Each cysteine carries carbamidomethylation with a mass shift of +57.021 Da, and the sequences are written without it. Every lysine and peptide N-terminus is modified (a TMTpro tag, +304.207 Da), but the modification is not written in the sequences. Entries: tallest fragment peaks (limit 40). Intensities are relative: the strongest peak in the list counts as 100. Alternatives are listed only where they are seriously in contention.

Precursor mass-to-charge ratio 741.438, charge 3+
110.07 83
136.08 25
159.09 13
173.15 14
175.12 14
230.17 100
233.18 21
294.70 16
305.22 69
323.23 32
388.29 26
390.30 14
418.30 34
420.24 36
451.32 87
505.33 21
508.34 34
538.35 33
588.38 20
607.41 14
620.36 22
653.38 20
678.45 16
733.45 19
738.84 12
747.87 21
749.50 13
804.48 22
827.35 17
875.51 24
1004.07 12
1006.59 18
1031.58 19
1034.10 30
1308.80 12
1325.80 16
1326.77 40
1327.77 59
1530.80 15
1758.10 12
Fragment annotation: 451.32 -> y1 +K | 538.35 -> y2 +S | 653.38 -> y3 +D | 418.30 -> b1 +I | 505.33 -> b2 +S | 390.30 -> a1 | 305.22 -> intact tag
Proposed sequence: ISSVSEVMKDSK [confident]
Modified residues: only the fixed ones; Chemical formula: C78[13C]21H171N17[15N]6O30S; Theoretical neutral mass: 2221.2810 Da; Backbone bonds with an ion: 5 of 11; Protein: MICOS complex subunit Mic60 (Immt, Q8CAQ8); Protein's organism: Mus musculus; Observed mass: 2221.292 Da; Stretches of unproven order: S3-K9

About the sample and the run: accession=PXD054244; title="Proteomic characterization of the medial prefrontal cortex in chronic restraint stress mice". The analysed material came from Mus musculus. The sample: material: medial prefrontal cortex. Cleaved with trypsin. Source instrument: Orbitrap Fusion Lumos.